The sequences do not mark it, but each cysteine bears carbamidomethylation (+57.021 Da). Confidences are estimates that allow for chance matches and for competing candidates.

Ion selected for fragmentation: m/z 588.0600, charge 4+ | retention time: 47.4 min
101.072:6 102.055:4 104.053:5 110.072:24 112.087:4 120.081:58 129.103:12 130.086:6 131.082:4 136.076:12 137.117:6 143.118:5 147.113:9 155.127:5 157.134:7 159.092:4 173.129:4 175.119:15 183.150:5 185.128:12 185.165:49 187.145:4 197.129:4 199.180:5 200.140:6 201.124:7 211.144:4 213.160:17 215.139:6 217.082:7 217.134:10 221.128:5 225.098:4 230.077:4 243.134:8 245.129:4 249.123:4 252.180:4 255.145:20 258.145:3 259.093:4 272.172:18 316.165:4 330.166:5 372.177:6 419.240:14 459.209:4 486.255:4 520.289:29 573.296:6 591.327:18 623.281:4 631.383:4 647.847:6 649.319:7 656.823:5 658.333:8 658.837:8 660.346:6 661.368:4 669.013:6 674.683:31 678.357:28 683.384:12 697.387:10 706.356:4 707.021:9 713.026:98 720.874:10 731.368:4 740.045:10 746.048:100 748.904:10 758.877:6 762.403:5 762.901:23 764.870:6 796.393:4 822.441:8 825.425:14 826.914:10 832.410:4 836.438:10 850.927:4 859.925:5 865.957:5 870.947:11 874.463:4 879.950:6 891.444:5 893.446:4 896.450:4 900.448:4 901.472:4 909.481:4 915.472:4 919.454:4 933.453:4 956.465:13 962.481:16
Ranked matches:
  IVDNVRPDRQTVMFSATFPR (prob. 0.99)
Modifications: none | Molecular formula: C103H165N31O30S | Theoretical neutral mass: 2348.2059 Da | Precursor error: +2.1 ppm | Share of listed intensity explained: 62% | Backbone bonds with an ion: 14 of 19 | Protein: Probable ATP-dependent RNA helicase DDX46 (DDX46, Q7L014) | Protein positions: 546-565 | Order not fixed by the main ion series: N4-R6, P7-D8, R9-T11
Fragment assignments: 101.072 is imm Q, 104.053 is imm M, 112.087 is imm R-NH3, 120.081 is imm F, 173.129 is internal TV-CO, 175.119 is y(1), 185.165 is a(2), 201.124 is internal TV, 213.160 is b(2), 217.134 is internal FP-CO, 221.128 is internal TF-CO, 230.077 is internal DN, 245.129 is internal FP, 249.123 is internal TF, 255.145 is y(2)-NH3, 272.172 is y(2), 419.240 is y(3), 520.289 is y(4), 591.327 is y(5), 647.847 is b(11)(2+), 660.346 is y(6)-H2O, 674.683 is y(17)(3+), 678.357 is y(6), 713.026 is y(18)(3+), 720.874 is y(12)(2+), 746.048 is y(19)(3+), 762.901 is b(13)(2+), 825.425 is y(7), 826.914 is y(14)(2+), 836.438 is b(14)(2+), 870.947 is b(15)-H2O(2+), 879.950 is b(15)(2+), 896.450 is y(15)-NH3(2+), 909.481 is b(8), 915.472 is b(16)(2+), 956.465 is y(8)

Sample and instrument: Organism of origin: Homo sapiens. The sample: strain: HEK293; material: cells; extract: total proteome; method: SILAC labelling; fraction: 12. The protease here was trypsin. Note that fragmentation was by HCD.